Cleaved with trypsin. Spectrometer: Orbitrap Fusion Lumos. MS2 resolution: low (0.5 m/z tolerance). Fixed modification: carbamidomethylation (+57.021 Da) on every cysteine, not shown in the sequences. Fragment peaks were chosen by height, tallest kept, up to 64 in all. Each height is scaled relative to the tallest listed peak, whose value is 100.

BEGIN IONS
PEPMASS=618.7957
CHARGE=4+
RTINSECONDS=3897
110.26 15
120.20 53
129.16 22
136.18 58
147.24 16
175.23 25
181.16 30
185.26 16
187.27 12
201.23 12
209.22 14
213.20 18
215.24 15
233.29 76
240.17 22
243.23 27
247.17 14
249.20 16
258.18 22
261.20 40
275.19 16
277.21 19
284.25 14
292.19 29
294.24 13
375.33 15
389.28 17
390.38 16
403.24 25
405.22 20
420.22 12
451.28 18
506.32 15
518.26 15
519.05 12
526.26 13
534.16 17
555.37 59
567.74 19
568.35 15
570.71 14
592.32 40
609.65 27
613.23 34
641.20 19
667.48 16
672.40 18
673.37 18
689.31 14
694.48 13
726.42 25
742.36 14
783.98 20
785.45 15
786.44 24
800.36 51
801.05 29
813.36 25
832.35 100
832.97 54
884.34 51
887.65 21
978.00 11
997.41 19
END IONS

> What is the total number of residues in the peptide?
21 residues long.

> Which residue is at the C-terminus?
Arginine (R).

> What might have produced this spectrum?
{"IFEQYQPDAVM(+15.99)HLAAESHVDR": "high"}

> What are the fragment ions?
175.23 → y1
389.28 → y3
526.26 → y4
613.23 → y5
742.36 → y6
813.36 → y7
884.34 → y8
997.41 → y9
567.74 → y10^2
641.20 → y11^2
726.42 → y13^2
783.98 → y14^2
832.35 → y15^2
555.37 → y15^3
978.00 → y17^2
261.20 → b2
518.26 → b4
233.29 → a2
120.20 → F immonium
136.18 → Y immonium